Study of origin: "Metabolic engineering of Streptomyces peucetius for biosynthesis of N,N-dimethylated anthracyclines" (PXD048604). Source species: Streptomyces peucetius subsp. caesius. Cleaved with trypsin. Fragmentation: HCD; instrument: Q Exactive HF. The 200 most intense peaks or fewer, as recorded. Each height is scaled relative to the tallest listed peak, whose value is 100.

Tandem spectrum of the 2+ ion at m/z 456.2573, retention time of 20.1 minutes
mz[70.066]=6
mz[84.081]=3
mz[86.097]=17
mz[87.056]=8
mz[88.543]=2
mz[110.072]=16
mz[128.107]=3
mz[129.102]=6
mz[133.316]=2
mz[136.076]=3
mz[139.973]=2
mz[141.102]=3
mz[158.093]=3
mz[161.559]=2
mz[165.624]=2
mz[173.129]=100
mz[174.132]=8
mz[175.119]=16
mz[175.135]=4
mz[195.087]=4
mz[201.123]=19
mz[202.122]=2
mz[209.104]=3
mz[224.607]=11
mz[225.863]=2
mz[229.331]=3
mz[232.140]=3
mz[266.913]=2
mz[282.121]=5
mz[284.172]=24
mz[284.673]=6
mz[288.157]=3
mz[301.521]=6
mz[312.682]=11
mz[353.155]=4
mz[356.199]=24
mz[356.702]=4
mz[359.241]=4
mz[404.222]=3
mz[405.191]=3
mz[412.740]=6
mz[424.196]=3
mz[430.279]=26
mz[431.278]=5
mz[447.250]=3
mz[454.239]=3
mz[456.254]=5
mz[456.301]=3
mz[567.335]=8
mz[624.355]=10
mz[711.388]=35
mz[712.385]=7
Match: SLSGHAALR
P(correct): 99%
Alternative assignments: none
Modified residues: none | Formula: C38H66N14O12 | Calculated monoisotopic mass: 910.4985 Da | Mass error: +1.7 ppm | Backbone bonds with an ion: 7 of 8 | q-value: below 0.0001 | Precursor neutral mass: 910.500 Da
Peak annotations: [(175.119, "y1"), (359.241, "y3"), (430.279, "y4"), (567.335, "y5"), (284.172, "y5(2+)"), (624.355, "y6"), (312.682, "y6(2+)"), (711.388, "y7"), (356.199, "y7(2+)"), (412.740, "y8(2+)"), (201.123, "b2"), (288.157, "b3"), (158.093, "y1-NH3"), (404.222, "y8-NH3(2+)"), (173.129, "a2"), (447.250, "p-H2O(2+)"), (456.254, "p(2+)"), (195.087, "internal GH"), (209.104, "internal HA"), (282.121, "internal SGH"), (353.155, "internal SGHA"), (86.097, "imm L/I"), (110.072, "imm H"), (174.132, "a2 iso1"), (284.673, "y5(2+) iso1"), (356.702, "y7(2+) iso1"), (431.278, "y4 iso1"), (712.385, "y7 iso1")]